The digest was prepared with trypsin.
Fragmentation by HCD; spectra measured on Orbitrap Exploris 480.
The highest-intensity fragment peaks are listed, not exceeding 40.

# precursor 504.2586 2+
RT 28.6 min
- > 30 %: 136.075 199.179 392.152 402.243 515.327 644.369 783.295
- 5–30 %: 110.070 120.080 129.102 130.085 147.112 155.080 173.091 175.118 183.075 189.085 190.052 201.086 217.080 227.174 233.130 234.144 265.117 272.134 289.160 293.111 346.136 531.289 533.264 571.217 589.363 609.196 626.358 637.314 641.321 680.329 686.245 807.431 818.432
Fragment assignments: 175.118 = y(1); 289.160 = y(2); 402.243 = y(3); 515.327 = y(4); 644.369 = y(5); 807.431 = y(6); 201.086 = b(2); 272.134 = y(2)-NH3; 626.358 = y(5)-H2O; 183.075 = b(2)-H2O; 346.136 = b(3)-H2O; 173.091 = a(2); 199.179 = int II-CO; 227.174 = int II; 265.117 = int YE-CO; 293.111 = int YE; 136.075 = Y immonium
Assignment: EAYEIINR
Estimated probability: 0.99
Other possibilities: none
PTMs: none
Monoisotopic mass: 1006.5084 Da
Residues whose order the peaks leave open: E1-A2